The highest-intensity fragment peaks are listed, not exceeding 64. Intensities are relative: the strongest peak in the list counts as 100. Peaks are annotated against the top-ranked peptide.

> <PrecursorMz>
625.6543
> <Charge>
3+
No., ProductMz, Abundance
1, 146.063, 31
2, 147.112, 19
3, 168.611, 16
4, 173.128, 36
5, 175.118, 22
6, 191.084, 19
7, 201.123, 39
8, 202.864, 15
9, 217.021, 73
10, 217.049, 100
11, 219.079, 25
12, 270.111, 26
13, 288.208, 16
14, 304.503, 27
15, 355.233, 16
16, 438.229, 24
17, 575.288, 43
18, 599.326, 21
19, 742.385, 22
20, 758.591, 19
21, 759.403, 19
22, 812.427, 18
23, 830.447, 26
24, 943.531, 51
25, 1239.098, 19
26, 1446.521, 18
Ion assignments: 147.112 y1; 438.229 y4; 575.288 y5; 759.403 y7; 830.447 y8; 943.531 y9; 219.079 b2; 742.385 y7-NH3; 812.427 y8-H2O; 191.084 a2
Likeliest peptide: MSLSPDGMLLAAIHFSGK [90%]
PTMs: none
Chemical formula: C83H135N21O24S2
Calculated mass: 1873.9430 Da
Share of listed intensity explained: 35%
Bonds covered: 7 of 17
Neutral mass: 1873.941 Da

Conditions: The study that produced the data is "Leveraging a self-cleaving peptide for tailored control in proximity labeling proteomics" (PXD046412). The biological material was derived from Homo sapiens. Conditions of this sample: material: cells; extract: streptavidin pull-down of biotinylated proteins. Digestion was done with trypsin. Measurements were performed with Q Exactive HF as the instrument. Peaks come from MaxQuant's processed lists, in which most multiply charged fragments are given as 1+.